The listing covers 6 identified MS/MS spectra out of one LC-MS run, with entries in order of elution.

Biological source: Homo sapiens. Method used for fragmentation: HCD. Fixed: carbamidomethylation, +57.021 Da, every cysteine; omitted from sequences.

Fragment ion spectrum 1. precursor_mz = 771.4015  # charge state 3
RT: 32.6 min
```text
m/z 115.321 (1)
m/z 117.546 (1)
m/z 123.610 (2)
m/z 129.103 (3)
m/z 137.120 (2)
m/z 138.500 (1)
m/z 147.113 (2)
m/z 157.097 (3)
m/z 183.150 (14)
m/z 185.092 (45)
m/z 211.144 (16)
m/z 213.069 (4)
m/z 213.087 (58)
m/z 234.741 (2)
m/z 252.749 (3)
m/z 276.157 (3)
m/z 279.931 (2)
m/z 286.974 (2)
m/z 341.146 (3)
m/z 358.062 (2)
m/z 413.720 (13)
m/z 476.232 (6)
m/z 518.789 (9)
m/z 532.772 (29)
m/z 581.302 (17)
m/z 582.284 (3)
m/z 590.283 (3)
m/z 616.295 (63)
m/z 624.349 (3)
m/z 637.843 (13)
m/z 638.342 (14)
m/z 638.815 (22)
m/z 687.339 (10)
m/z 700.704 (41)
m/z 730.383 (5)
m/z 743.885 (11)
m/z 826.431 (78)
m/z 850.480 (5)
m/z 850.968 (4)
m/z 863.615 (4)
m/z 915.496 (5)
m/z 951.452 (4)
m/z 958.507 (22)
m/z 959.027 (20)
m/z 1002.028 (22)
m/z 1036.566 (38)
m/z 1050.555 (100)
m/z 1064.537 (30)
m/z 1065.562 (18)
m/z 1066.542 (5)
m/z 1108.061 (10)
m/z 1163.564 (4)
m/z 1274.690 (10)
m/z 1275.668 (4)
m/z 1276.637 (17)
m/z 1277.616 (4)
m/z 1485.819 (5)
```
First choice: PDPSSEERPPALPLPLPGGEEK
How sure: 0.99
PTMs: none; Calculated monoisotopic mass: 2311.1696 Da; Organism: Homo sapiens
Peaks accounted for: [(147.113, "y1"), (276.157, "y2"), (616.295, "y6"), (826.431, "y8"), (413.720, "y8(2+)"), (1036.566, "y10"), (518.789, "y10(2+)"), (850.480, "y16(2+)"), (958.507, "y18(2+)"), (1002.028, "y19(2+)"), (1050.555, "y20(2+)"), (700.704, "y20(3+)"), (1108.061, "y21(2+)"), (213.087, "b2"), (638.815, "b12(2+)"), (687.339, "b13(2+)"), (743.885, "b14(2+)"), (129.103, "y1-H2O"), (185.092, "a2"), (183.150, "int(LP-CO)"), (211.144, "int(LP)"), (341.146, "int(PGGE)")]

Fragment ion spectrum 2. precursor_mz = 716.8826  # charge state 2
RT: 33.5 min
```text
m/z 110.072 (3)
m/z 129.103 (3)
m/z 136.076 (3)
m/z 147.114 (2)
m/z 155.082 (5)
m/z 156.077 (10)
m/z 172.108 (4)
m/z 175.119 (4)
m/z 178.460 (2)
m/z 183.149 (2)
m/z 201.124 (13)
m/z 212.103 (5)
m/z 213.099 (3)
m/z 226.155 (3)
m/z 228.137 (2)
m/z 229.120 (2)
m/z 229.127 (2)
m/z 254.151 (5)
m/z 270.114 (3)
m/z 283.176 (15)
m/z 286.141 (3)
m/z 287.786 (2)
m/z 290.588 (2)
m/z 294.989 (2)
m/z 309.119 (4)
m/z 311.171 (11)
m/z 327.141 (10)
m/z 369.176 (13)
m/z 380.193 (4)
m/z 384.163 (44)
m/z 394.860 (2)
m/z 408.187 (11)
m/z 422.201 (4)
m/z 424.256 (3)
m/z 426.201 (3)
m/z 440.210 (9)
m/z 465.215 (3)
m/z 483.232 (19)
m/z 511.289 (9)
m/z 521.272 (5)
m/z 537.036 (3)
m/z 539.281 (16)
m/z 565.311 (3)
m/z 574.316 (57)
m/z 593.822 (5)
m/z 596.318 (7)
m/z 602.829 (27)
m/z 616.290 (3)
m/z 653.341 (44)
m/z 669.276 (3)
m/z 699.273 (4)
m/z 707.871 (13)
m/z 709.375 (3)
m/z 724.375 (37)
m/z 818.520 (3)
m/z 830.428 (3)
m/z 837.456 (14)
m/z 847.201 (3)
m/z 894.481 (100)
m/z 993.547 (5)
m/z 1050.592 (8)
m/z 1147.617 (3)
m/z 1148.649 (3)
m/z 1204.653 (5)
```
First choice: DLGPGVGLAGLVGGGGH
How sure: 0.99
PTMs: none; Calculated monoisotopic mass: 1431.7470 Da; Organism: Homo sapiens
Peaks accounted for: [(156.077, "y1"), (213.099, "y2"), (270.114, "y3"), (327.141, "y4"), (384.163, "y5"), (483.232, "y6"), (596.318, "y7"), (653.341, "y8"), (724.375, "y9"), (894.481, "y11"), (993.547, "y12"), (1147.617, "y14"), (574.316, "y14(2+)"), (1204.653, "y15"), (602.829, "y15(2+)"), (229.120, "b2"), (286.141, "b3"), (440.210, "b5"), (539.281, "b6"), (709.375, "b8"), (837.456, "b10"), (422.201, "b5-H2O"), (521.272, "b6-H2O"), (201.124, "a2"), (511.289, "a6"), (707.871, "p-H2O(2+)"), (155.082, "int(GP)"), (212.103, "int(GPG)"), (254.151, "int(PGV)"), (311.171, "int(GPGV)"), (424.256, "int(PGVGL)"), (110.072, "immonium H")]

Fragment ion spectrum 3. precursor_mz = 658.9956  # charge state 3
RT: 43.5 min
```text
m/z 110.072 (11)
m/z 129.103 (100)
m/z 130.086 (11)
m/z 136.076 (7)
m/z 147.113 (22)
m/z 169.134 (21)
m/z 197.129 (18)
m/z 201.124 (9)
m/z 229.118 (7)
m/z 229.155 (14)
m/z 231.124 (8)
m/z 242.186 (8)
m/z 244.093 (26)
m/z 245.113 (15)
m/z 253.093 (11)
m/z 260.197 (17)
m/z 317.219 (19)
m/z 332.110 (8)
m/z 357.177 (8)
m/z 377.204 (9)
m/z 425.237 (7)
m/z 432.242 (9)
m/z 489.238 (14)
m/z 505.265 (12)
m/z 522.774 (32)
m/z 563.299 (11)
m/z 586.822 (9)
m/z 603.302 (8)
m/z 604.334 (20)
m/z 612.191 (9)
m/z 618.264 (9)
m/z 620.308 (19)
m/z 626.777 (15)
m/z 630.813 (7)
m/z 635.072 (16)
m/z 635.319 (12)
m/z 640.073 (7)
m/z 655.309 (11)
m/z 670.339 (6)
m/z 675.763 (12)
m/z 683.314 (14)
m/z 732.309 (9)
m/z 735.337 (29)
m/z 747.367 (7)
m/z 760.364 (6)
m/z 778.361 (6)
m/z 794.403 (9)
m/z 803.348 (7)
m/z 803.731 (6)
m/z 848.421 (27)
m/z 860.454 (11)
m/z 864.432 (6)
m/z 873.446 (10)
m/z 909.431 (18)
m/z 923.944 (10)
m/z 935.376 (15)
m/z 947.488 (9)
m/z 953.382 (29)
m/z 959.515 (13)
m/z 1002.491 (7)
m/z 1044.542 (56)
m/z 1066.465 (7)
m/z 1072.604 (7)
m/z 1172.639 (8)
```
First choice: KDDSEDLKPVIDGMDGIK
How sure: 0.99
PTMs: none; Calculated monoisotopic mass: 1973.9616 Da; Organism: Homo sapiens
Peaks accounted for: [(147.113, "y1"), (260.197, "y2"), (317.219, "y3"), (432.242, "y4"), (620.308, "y6"), (735.337, "y7"), (848.421, "y8"), (947.488, "y9"), (1044.542, "y10"), (522.774, "y10(2+)"), (1172.639, "y11"), (586.822, "y11(2+)"), (923.944, "y17(2+)"), (803.348, "b7"), (129.103, "y1-H2O"), (130.086, "y1-NH3"), (242.186, "y2-H2O"), (332.110, "int(DSE)"), (425.237, "int(PVID)")]
Likely interfering peptide: ELVHDDEDIDWVQTEK/3 at m/z 657.64, with y3 377.204, y4 505.265, y5 604.334, b8 953.382, b9 1066.465

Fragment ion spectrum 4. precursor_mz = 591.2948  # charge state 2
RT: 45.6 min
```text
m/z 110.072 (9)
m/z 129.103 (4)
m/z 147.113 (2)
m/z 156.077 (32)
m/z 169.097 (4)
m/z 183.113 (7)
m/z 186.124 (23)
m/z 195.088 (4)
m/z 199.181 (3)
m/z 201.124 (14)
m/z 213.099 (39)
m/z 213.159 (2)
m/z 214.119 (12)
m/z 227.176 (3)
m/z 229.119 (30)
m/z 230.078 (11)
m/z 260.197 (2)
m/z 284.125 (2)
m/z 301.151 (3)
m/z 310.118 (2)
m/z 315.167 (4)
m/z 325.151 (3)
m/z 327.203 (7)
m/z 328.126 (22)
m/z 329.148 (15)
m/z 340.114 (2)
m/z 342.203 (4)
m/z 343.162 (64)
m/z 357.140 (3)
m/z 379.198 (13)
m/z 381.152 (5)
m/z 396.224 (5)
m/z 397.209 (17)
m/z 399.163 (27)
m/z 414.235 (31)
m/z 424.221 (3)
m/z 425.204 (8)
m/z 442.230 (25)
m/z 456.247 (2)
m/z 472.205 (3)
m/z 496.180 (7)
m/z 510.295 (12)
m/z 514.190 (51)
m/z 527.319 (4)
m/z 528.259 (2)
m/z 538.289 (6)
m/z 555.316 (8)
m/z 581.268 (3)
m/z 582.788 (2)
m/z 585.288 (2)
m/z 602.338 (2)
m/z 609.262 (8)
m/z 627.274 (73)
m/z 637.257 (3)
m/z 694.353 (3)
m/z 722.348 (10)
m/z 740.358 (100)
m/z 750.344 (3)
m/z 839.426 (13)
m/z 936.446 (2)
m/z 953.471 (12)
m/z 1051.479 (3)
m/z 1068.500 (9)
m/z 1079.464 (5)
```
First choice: LDNVLLDADGH
How sure: 0.99
PTMs: none; Calculated monoisotopic mass: 1180.5724 Da; Organism: Homo sapiens
Peaks accounted for: [(156.077, "y1"), (213.099, "y2"), (328.126, "y3"), (399.163, "y4"), (514.190, "y5"), (627.274, "y6"), (740.358, "y7"), (839.426, "y8"), (953.471, "y9"), (1068.500, "y10"), (229.119, "b2"), (343.162, "b3"), (442.230, "b4"), (555.316, "b5"), (195.088, "y2-H2O"), (310.118, "y3-H2O"), (381.152, "y4-H2O"), (496.180, "y5-H2O"), (609.262, "y6-H2O"), (722.348, "y7-H2O"), (936.446, "y9-NH3"), (1051.479, "y10-NH3"), (325.151, "b3-H2O"), (424.221, "b4-H2O"), (425.204, "b4-NH3"), (538.289, "b5-NH3"), (201.124, "a2"), (315.167, "a3"), (414.235, "a4"), (527.319, "a5"), (186.124, "int(NV-CO)"), (199.181, "int(LL-CO)"), (213.159, "int(VL)"), (214.119, "int(NV)"), (227.176, "int(LL)"), (230.078, "int(DN)"), (327.203, "int(NVL)"), (329.148, "int(DNV)"), (342.203, "int(LLD)"), (110.072, "immonium H")]

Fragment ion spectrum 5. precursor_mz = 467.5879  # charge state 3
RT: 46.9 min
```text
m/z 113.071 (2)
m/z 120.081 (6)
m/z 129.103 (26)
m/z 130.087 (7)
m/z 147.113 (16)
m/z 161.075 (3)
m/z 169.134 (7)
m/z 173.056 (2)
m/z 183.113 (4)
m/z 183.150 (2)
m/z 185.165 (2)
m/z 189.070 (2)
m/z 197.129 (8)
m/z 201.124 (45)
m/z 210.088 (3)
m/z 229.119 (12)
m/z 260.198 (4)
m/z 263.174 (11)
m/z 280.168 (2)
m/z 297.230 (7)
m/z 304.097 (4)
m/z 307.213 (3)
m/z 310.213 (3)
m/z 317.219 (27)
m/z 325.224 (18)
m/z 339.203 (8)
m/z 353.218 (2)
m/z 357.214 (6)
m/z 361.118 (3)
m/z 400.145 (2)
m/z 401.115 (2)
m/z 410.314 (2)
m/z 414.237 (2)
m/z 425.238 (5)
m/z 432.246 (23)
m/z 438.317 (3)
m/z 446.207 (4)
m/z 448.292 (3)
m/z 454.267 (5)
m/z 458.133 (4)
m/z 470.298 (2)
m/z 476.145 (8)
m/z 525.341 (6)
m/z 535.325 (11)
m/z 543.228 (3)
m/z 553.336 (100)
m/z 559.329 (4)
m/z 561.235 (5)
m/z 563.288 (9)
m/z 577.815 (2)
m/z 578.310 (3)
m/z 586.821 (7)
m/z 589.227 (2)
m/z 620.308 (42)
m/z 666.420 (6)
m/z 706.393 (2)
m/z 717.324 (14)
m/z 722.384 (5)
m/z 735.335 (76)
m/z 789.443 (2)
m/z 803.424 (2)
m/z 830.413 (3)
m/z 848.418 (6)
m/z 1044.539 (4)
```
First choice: DLKPVIDGMDGIK
How sure: 0.99
PTMs: none; Calculated monoisotopic mass: 1399.7381 Da; Organism: Homo sapiens
Peaks accounted for: [(147.113, "y1"), (260.198, "y2"), (317.219, "y3"), (432.246, "y4"), (563.288, "y5"), (620.308, "y6"), (735.335, "y7"), (848.418, "y8"), (1044.539, "y10"), (586.821, "y11(2+)"), (229.119, "b2"), (357.214, "b3"), (454.267, "b4"), (553.336, "b5"), (666.420, "b6"), (129.103, "y1-H2O"), (130.087, "y1-NH3"), (414.237, "y4-H2O"), (717.324, "y7-H2O"), (830.413, "y8-H2O"), (577.815, "y11-H2O(2+)"), (578.310, "y11-NH3(2+)"), (339.203, "b3-H2O"), (535.325, "b5-H2O"), (201.124, "a2"), (525.341, "a5"), (161.075, "int(GM-CO)"), (169.134, "int(PV-CO)"), (173.056, "int(DG)"), (189.070, "int(GM)"), (197.129, "int(PV)"), (304.097, "int(DGM)"), (310.213, "int(PVI)"), (325.224, "int(KPV)"), (361.118, "int(GMDG)"), (425.238, "int(PVID)")]

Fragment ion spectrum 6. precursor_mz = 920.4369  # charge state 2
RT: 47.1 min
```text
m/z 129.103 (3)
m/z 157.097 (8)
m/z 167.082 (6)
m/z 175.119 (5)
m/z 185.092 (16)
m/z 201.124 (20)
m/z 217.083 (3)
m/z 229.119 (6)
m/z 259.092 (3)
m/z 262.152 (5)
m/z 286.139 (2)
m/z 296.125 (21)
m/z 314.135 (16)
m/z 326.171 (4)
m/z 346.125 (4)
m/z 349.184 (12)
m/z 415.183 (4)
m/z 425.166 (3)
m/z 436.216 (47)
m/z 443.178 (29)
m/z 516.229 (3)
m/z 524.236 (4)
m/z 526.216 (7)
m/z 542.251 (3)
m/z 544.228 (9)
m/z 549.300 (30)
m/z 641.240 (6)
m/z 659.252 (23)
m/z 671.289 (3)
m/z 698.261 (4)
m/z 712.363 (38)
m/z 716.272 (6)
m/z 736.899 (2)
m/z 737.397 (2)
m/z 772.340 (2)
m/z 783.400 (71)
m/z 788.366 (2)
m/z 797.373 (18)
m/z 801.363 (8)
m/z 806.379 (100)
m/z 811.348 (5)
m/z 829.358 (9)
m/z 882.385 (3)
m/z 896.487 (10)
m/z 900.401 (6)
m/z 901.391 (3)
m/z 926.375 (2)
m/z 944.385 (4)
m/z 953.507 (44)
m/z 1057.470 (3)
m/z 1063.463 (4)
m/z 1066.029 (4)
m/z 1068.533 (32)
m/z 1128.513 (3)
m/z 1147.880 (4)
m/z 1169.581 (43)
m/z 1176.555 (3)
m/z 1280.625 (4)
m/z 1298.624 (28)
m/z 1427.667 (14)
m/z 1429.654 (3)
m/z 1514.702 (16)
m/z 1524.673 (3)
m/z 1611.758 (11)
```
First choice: DLPSEETDGIAYISSSR
How sure: 0.99
PTMs: none; Calculated monoisotopic mass: 1838.8534 Da; Organism: Homo sapiens
Peaks accounted for: [(175.119, "y1"), (262.152, "y2"), (349.184, "y3"), (436.216, "y4"), (549.300, "y5"), (712.363, "y6"), (783.400, "y7"), (896.487, "y8"), (953.507, "y9"), (1068.533, "y10"), (1169.581, "y11"), (1298.624, "y12"), (1427.667, "y13"), (1514.702, "y14"), (1611.758, "y15"), (806.379, "y15(2+)"), (229.119, "b2"), (326.171, "b3"), (542.251, "b5"), (671.289, "b6"), (772.340, "b7"), (944.385, "b9"), (1057.470, "b10"), (1128.513, "b11"), (1280.625, "y12-H2O"), (797.373, "y15-H2O(2+)"), (524.236, "b5-H2O"), (926.375, "b9-H2O"), (201.124, "a2"), (157.097, "int(PS-CO)"), (167.082, "int(PS-H2O)"), (185.092, "int(PS)"), (217.083, "int(SE)"), (259.092, "int(EE)"), (286.139, "int(DGI)"), (296.125, "int(PSE-H2O)"), (314.135, "int(PSE)"), (346.125, "int(SEE)"), (443.178, "int(PSEE)"), (544.228, "int(PSEET)"), (659.252, "int(PSEETD)")]